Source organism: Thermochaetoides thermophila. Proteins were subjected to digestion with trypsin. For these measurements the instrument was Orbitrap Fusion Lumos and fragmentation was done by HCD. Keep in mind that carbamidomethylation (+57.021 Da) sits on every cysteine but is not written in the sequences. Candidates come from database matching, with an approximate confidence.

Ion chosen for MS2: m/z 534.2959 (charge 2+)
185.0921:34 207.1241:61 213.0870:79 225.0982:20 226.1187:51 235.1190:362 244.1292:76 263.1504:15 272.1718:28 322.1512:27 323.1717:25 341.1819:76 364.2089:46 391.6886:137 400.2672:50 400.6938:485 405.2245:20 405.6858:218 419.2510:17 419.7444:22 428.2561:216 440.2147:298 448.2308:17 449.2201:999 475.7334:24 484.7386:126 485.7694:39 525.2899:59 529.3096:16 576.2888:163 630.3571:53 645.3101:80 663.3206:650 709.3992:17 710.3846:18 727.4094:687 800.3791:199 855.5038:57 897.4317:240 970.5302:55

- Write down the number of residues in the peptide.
  Length: 9 residues.

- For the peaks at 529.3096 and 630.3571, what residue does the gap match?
  The difference is 101.0475, which corresponds to threonine (T), residue mass 101.0477.

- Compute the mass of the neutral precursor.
  1066.577 Da, where the mass equals 2 times (m/z − 1.00728).

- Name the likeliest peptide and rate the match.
  1. PDKPTEKPR: 99%

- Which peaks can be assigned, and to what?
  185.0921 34 a2
207.1241 61 none
213.0870 79 b2
225.0982 20 none
226.1187 51 none
235.1190 362 none
244.1292 76 none
263.1504 15 none
272.1718 28 y2
322.1512 27 none
323.1717 25 b3-H2O
341.1819 76 b3
364.2089 46 y6^2
391.6886 137 none
400.2672 50 y3
400.6938 485 none
405.2245 20 none
405.6858 218 none
419.2510 17 y7-H2O^2
419.7444 22 y7-NH3^2
428.2561 216 y7^2
440.2147 298 none
448.2308 17 none
449.2201 999 none
475.7334 24 none
484.7386 126 none
485.7694 39 y8^2
525.2899 59 p-H2O^2
529.3096 16 y4
576.2888 163 none
630.3571 53 y5
645.3101 80 none
663.3206 650 none
709.3992 17 y6-H2O
710.3846 18 y6-NH3
727.4094 687 y6
800.3791 199 none
855.5038 57 y7
897.4317 240 none
970.5302 55 y8

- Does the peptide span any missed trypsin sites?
  None present.

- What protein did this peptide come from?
  Succinate dehydrogenase [ubiquinone] iron-sulfur subunit, mitochondrial (CTHT_0054850, G0SBU7, Chaetomium thermophilum), residues 65 to 73.

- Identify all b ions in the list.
  b2 and b3.